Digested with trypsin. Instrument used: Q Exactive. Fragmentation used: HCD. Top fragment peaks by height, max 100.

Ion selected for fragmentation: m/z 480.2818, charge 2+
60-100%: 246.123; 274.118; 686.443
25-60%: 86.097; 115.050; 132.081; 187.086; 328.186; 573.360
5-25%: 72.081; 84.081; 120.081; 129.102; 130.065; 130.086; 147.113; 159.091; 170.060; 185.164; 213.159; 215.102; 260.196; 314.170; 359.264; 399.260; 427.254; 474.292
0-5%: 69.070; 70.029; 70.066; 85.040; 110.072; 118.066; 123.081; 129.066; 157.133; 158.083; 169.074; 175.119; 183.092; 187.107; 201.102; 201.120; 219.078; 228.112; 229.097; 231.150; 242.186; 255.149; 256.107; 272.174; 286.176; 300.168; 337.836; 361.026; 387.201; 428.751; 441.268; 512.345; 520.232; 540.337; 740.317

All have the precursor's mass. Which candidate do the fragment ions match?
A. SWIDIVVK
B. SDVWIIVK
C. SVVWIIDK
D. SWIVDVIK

Best fit: D

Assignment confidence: firm
Annotation:
- a2, 246.123
- b2, 274.118
- y6, 686.443
- immonium L/I, 86.097
- internal-IVD, 328.186
- y5, 573.360
- internal-IVDV, 427.254
- y1, 147.113
- y2, 260.196
- y4, 474.292
- internal-VDV, 314.170
- y1-H2O, 129.102
- immonium V, 72.081
- y3, 359.264
- internal-IV, 213.159
- immonium K-NH3, 84.081
- internal-VD, 215.102
- immonium W, 159.091
- y1-NH3, 130.086
- internal-IV-CO, 185.164
- internal-WI-CO, 272.174
- internal-VD-CO, 187.107
- b2-H2O, 256.107
- y2-H2O, 242.186
- internal-WI, 300.168
- b3, 387.201